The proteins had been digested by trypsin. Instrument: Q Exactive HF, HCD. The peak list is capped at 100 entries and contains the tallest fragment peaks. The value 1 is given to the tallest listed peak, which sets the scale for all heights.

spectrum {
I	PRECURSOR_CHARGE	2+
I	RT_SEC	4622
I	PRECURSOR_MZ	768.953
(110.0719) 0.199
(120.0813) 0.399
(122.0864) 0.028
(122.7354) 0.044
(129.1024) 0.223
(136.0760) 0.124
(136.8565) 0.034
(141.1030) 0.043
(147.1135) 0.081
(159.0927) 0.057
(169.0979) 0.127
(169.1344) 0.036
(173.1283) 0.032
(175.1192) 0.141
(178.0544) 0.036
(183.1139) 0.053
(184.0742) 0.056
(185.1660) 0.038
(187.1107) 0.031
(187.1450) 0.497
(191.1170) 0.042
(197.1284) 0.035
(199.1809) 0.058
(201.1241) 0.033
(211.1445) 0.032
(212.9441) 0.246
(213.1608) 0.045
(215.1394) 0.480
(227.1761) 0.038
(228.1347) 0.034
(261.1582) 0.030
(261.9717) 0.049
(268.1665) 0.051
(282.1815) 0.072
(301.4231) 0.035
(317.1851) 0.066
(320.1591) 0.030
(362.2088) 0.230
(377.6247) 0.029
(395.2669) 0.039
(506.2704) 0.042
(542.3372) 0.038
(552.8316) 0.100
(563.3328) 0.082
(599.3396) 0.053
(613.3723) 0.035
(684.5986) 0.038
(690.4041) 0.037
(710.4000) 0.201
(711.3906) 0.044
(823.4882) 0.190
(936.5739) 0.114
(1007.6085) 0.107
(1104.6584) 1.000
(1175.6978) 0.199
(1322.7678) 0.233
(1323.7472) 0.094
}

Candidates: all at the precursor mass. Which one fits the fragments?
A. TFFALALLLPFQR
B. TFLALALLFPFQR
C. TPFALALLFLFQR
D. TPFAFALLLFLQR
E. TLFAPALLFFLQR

The answer is E.

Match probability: 0.99
Fragment assignments: 120.0813 [imm(F)] | 141.1030 [internal-AP-CO] | 169.0979 [internal-AP] | 175.1192 [y1] | 187.1450 [a2] | 197.1284 [b2-H2O] | 199.1809 [internal-LL-CO] | 215.1394 [b2] | 227.1761 [internal-LL] | 261.1582 [internal-LF] | 282.1815 [internal-PAL] | 362.2088 [b3] | 395.2669 [internal-PALL] | 542.3372 [internal-PALLF] | 552.8316 [y9^2] | 563.3328 [y4] | 710.4000 [y5] | 823.4882 [y6] | 936.5739 [y7] | 1007.6085 [y8] | 1104.6584 [y9] | 1175.6978 [y10] | 1322.7678 [y11]